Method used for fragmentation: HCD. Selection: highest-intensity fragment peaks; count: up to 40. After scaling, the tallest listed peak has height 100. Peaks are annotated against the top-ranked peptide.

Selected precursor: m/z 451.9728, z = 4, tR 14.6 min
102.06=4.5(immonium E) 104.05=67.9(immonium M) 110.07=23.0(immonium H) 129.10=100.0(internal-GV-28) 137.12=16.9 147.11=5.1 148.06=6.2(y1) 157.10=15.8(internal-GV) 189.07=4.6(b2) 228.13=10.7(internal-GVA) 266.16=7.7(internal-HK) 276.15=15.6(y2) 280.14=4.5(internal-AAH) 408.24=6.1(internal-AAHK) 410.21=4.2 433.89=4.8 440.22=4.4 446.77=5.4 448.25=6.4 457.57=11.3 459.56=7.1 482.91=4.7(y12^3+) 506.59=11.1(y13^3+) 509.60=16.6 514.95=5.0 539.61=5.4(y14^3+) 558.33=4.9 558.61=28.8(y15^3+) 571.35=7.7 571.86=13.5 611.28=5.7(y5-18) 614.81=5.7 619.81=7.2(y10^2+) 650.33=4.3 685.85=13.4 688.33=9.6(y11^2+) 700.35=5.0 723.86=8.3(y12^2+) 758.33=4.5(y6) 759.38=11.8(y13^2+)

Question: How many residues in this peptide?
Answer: Residues: 16.

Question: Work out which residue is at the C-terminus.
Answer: Glutamate, i.e. E.

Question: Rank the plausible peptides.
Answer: MGVAAHKKSHEESHKE
Conf.: 99%

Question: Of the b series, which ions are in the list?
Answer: b2.